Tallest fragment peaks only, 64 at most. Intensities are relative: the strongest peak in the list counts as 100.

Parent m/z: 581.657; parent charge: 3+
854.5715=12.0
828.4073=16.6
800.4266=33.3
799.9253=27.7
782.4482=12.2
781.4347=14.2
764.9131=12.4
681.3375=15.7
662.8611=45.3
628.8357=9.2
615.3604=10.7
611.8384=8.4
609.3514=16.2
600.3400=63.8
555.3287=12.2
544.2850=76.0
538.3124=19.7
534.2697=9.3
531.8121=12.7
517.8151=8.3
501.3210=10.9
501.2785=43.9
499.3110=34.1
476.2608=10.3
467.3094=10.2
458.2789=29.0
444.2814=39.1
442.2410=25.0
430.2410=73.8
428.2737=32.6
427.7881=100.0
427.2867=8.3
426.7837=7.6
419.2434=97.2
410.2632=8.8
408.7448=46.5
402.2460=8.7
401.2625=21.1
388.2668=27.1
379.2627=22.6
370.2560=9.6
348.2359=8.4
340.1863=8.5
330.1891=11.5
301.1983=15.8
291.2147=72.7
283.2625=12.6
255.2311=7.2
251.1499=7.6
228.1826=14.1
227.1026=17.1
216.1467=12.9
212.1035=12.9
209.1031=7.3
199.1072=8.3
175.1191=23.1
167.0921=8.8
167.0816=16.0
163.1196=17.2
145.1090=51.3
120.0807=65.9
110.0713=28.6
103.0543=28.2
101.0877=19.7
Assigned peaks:
120.08 Imm-F
145.11 tag ion
175.12 y1
216.15 b1
330.19 b2
401.26 a3
408.74 b5++
419.24 y3
458.28 b6++
531.81 b7++
534.27 y4
544.29 b4
600.34 y8++
662.86 b9++
681.34 y5
828.41 y6
Proposed peptides:
* [iTRAQ4plex]-ANVDK[iTRAQ4plex]VFFDLMR 0.99
Mods: an iTRAQ 4-plex tag on the N-terminus and an iTRAQ 4-plex tag on K5
Matched intensity: 38%
Bond coverage: 9 of 11
Measured neutral mass: 1741.949 Da

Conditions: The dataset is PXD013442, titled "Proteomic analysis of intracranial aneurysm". The origin of the sample is Homo sapiens. Conditions of this sample: material: brain vessel tissue; groups in itraq mix: control and three intracranial aneurysm subgroups (pooled). The digestion used trypsin. Note that the data were acquired on LTQ Orbitrap with HCD fragmentation.